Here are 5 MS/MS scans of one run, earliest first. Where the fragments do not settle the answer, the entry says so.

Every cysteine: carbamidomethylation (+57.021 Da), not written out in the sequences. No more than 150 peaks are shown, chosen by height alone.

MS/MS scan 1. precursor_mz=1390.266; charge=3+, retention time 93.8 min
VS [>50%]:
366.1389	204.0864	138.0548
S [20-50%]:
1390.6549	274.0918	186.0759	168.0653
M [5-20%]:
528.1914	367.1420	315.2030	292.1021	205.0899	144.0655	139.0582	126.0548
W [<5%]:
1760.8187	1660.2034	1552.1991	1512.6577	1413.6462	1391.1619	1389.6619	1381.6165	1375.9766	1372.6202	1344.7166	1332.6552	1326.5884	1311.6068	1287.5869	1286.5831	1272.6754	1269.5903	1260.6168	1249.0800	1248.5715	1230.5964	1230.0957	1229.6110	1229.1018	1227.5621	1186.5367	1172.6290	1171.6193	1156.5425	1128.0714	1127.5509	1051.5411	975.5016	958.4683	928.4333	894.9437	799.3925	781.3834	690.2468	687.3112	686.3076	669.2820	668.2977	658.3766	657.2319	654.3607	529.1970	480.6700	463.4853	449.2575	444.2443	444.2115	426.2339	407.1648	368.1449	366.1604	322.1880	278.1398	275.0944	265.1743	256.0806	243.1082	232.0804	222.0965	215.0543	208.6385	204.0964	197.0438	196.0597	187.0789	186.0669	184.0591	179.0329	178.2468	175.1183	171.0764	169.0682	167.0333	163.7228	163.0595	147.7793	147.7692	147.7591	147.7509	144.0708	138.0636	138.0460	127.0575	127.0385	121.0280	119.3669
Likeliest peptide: ADGTVNQIEGEATPVN[+1913.6770]LTEPAK at M+1
How sure: fairly confident
Matched intensity: 76%
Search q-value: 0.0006
From protein: Apolipoprotein D (APOD, P05090)
Fragment matches:
138.0548 HexNAc fragment oxonium
139.0582 HexNAc fragment oxonium 13C
144.0655 HexNAc fragment oxonium
168.0653 HexNAc-2H2O oxonium
169.0682 HexNAc-2H2O oxonium 13C
186.0759 HexNAc-H2O oxonium
187.0789 HexNAc-H2O oxonium 13C
204.0864 HexNAc oxonium
205.0899 HexNAc oxonium 13C
243.1082 int NQ
274.0918 NeuAc-H2O oxonium
275.0944 NeuAc-H2O oxonium 13C
292.1021 NeuAc oxonium
315.2030 y3
366.1389 HexHexNAc oxonium
367.1420 HexHexNAc oxonium 13C
368.1449 HexHexNAc oxonium 13C2
426.2339 y4-H2O
444.2115 b5
444.2443 y4
528.1914 Hex2HexNAc oxonium
529.1970 Hex2HexNAc oxonium 13C
657.2319 HexHexNAcNeuAc oxonium
658.3766 y6
669.2820 b7-NH3
686.3076 b7
687.3112 b7 13C
781.3834 b8-H2O
799.3925 b8
928.4333 b9
1127.5509 Y0++
1229.1018 Y1++
1229.6110 Y1++ 13C
1286.5831 b13
1287.5869 b13 13C

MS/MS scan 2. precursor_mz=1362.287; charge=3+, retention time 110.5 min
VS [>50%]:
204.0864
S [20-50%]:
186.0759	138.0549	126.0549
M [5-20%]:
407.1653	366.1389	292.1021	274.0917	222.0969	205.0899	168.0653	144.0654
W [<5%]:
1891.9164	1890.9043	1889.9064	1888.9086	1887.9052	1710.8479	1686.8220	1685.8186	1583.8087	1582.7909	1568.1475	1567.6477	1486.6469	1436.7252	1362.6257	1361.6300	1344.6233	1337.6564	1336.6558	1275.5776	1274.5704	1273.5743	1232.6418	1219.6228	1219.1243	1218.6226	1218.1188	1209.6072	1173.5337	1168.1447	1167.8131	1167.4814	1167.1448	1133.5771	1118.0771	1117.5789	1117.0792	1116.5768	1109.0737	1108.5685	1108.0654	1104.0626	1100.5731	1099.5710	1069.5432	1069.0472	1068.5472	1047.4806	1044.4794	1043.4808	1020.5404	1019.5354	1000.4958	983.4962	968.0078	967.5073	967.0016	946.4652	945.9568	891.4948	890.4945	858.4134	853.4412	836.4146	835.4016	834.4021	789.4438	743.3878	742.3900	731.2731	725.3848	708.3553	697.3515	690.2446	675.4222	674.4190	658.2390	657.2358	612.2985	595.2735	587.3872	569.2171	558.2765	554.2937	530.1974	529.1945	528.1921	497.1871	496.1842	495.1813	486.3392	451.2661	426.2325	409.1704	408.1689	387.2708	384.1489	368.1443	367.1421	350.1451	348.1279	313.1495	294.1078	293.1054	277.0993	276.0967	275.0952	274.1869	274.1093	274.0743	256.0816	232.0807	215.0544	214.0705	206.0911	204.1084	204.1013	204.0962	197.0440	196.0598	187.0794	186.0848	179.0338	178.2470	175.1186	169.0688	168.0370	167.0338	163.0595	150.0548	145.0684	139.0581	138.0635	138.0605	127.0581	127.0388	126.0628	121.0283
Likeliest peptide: LDAPTNLQFVNETDSTVLVR plus an N-glycan near 1851 Da; its composition is open, taking the precursor as the M+2 isotope peak
How sure: fairly confident
Fragment matches:
138.0549 HexNAc fragment oxonium
139.0581 HexNAc fragment oxonium 13C
144.0654 HexNAc fragment oxonium
145.0684 HexNAc fragment oxonium 13C
168.0653 HexNAc-2H2O oxonium
169.0688 HexNAc-2H2O oxonium 13C
175.1186 y1
186.0759 HexNAc-H2O oxonium
187.0794 HexNAc-H2O oxonium 13C
204.0864 HexNAc oxonium
313.1495 int PTN
366.1389 HexHexNAc oxonium
367.1421 HexHexNAc oxonium 13C
368.1443 HexHexNAc oxonium 13C2
387.2708 y3
426.2325 int PTNL
528.1921 Hex2HexNAc oxonium
529.1945 Hex2HexNAc oxonium 13C
530.1974 Hex2HexNAc oxonium 13C2
554.2937 int PTNLQ
674.4190 y6
675.4222 y6 13C
725.3848 b7
890.4945 y8
891.4948 y8 13C
967.0016 y17++
967.5073 y17++ 13C
968.0078 y17++ 13C2
1099.5710 b10
1100.5731 b10 13C
1116.5768 Y0++
1117.0792 Y0++ 13C
1117.5789 Y0++ 13C2
1118.0771 Y0++ 13C3
1218.1188 Y1++
1218.6226 Y1++ 13C
1219.1243 Y1++ 13C2
1219.6228 Y1++ 13C3

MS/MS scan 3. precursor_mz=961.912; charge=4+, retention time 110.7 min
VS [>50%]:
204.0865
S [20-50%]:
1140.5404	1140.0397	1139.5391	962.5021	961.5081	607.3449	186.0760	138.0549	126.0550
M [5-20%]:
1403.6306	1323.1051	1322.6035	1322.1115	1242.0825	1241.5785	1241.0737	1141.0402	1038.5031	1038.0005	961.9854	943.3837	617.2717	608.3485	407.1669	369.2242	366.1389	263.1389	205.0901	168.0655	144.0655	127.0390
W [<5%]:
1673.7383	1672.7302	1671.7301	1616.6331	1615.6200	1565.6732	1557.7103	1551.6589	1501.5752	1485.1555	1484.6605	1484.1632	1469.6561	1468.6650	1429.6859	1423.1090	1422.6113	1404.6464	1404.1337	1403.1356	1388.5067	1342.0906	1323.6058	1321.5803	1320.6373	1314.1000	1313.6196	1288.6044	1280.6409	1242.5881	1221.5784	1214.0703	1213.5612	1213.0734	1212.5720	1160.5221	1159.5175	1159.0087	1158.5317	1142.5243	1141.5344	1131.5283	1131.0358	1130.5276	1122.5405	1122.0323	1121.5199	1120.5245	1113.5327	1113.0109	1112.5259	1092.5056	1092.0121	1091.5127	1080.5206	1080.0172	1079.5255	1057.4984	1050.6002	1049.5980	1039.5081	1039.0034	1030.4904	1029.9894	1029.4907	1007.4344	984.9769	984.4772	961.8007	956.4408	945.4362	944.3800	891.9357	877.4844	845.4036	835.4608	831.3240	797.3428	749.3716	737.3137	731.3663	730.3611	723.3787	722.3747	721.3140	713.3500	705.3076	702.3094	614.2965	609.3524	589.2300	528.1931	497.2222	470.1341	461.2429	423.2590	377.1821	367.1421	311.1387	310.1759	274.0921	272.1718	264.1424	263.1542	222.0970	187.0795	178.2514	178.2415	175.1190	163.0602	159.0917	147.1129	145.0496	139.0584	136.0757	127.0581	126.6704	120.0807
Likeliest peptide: YFWYHN[+1768.6395]DTLLDPSLYK at M+1
How sure: fairly confident
Matched intensity: 61%
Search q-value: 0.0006
From protein: Cartilage intermediate layer protein 1 (CILP, O75339)
Fragment matches:
120.0807 immonium F
136.0757 immonium Y
138.0549 HexNAc fragment oxonium
139.0584 HexNAc fragment oxonium 13C
144.0655 HexNAc fragment oxonium
147.1129 y1
159.0917 immonium W
168.0655 HexNAc-2H2O oxonium
186.0760 HexNAc-H2O oxonium
187.0795 HexNAc-H2O oxonium 13C
204.0865 HexNAc oxonium
205.0901 HexNAc oxonium 13C
310.1759 y2
311.1387 b2
366.1389 HexHexNAc oxonium
367.1421 HexHexNAc oxonium 13C
423.2590 y3
461.2429 int PSLY
497.2222 b3
528.1931 Hex2HexNAc oxonium
607.3449 y5
608.3485 y5 13C
609.3524 y5 13C2
722.3747 y6
723.3787 y6 13C
797.3428 b5
835.4608 y7
956.4408 b15-NH3++
1038.0005 Y0++
1038.5031 Y0++ 13C
1039.0034 Y0++ 13C2
1039.5081 Y0++ 13C3
1049.5980 y9
1050.6002 y9 13C
1139.5391 Y1++
1140.0397 Y1++ 13C
1140.5404 Y1++ 13C2
1141.0402 Y1++ 13C3
1212.5720 Y1+Fuc++
1213.0734 Y1+Fuc++ 13C
1241.0737 Y2++
1241.5785 Y2++ 13C
1242.0825 Y2++ 13C2
1242.5881 Y2++ 13C3
1314.1000 Y2+Fuc++
1322.1115 Y3++
1322.6035 Y3++ 13C
1323.1051 Y3++ 13C2
1323.6058 Y3++ 13C3
1403.1356 Y4++
1403.6306 Y4++ 13C
1404.1337 Y4++ 13C2
1404.6464 Y4++ 13C3
1468.6650 b11
1469.6561 b11 13C
1484.1632 Y5++
1484.6605 Y5++ 13C
1485.1555 Y5++ 13C2

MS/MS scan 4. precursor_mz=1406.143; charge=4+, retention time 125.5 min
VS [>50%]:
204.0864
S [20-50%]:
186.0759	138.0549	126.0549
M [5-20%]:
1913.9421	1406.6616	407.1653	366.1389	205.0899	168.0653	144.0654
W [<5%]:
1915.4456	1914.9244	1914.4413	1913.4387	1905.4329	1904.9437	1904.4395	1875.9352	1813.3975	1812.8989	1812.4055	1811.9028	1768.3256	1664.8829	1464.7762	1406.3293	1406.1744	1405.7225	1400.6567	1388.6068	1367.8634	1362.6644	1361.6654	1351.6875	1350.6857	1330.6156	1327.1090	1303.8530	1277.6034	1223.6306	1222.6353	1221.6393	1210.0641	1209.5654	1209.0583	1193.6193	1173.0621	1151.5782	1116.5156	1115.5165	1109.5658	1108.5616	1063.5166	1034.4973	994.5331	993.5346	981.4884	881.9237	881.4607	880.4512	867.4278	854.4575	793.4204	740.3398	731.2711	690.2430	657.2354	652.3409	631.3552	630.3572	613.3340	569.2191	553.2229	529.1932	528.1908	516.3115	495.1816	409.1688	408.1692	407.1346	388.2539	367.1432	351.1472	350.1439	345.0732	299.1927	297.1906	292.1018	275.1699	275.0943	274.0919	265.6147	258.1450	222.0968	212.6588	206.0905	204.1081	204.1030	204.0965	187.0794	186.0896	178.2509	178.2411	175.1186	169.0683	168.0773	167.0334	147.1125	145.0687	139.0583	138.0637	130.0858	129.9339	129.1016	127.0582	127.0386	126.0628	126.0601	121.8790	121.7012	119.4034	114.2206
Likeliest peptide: unassigned

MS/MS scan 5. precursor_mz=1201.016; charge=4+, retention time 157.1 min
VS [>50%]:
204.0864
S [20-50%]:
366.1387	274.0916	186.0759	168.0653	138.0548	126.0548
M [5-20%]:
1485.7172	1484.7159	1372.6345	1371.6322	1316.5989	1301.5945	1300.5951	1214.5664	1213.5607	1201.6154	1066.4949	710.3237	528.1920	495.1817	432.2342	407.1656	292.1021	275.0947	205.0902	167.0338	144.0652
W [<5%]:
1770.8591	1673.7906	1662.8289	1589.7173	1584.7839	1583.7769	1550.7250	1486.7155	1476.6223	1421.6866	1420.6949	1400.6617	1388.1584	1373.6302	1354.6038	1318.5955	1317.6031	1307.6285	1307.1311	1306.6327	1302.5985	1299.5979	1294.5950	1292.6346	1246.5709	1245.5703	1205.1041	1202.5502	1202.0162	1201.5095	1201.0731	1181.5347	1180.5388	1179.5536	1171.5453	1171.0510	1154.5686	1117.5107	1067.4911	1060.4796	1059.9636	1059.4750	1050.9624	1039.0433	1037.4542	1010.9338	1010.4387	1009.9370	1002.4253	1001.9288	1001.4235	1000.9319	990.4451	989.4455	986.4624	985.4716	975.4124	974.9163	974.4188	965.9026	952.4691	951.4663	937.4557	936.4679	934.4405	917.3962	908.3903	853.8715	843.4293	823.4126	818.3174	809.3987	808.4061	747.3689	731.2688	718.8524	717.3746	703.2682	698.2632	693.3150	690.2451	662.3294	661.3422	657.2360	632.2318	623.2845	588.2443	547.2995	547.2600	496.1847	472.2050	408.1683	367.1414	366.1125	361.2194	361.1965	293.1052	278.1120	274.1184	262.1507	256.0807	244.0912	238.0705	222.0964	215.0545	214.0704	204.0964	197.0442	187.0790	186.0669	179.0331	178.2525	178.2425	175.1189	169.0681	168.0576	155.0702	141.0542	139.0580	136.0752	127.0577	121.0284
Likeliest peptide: MLN[+2391.8569]TSSLLEQLNEQFNWVSR
How sure: fairly confident
Matched intensity: 51%
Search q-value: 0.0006
From protein: Clusterin (CLU, P10909)
Fragment matches:
138.0548 HexNAc fragment oxonium
139.0580 HexNAc fragment oxonium 13C
144.0652 HexNAc fragment oxonium
168.0653 HexNAc-2H2O oxonium
169.0681 HexNAc-2H2O oxonium 13C
175.1189 y1
186.0759 HexNAc-H2O oxonium
187.0790 HexNAc-H2O oxonium 13C
204.0864 HexNAc oxonium
205.0902 HexNAc oxonium 13C
244.0912 int NE
262.1507 y2
274.0916 NeuAc-H2O oxonium
275.0947 NeuAc-H2O oxonium 13C
292.1021 NeuAc oxonium
293.1052 NeuAc oxonium 13C
361.2194 y3
366.1387 HexHexNAc oxonium
367.1414 HexHexNAc oxonium 13C
528.1920 Hex2HexNAc oxonium
547.2600 b5
547.2995 y4
657.2360 HexHexNAcNeuAc oxonium
661.3422 y5
808.4061 y6
843.4293 b8-NH3
936.4679 y7
1179.5536 y9
1205.1041 Y0++
1292.6346 y10
1306.6327 Y1++
1307.1311 Y1++ 13C
1307.6285 Y1++ 13C2
1420.6949 y11
1421.6866 y11 13C
1583.7769 b14-H2O
1584.7839 b14-H2O 13C
1662.8289 y13

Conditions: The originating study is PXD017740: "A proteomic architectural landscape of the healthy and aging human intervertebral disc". The sample analysed here came from Homo sapiens. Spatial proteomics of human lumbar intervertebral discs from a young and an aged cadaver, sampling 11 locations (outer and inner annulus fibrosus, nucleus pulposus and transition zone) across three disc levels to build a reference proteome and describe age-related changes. The sample: material: intervertebral disc; extract: 4M guanidine hydrochloride extract, tryptic peptides; fraction: high pH reversed-phase fraction 2. Enzyme: trypsin. Spectra were acquired by HCD fragmentation; the instrument was Orbitrap Fusion Lumos.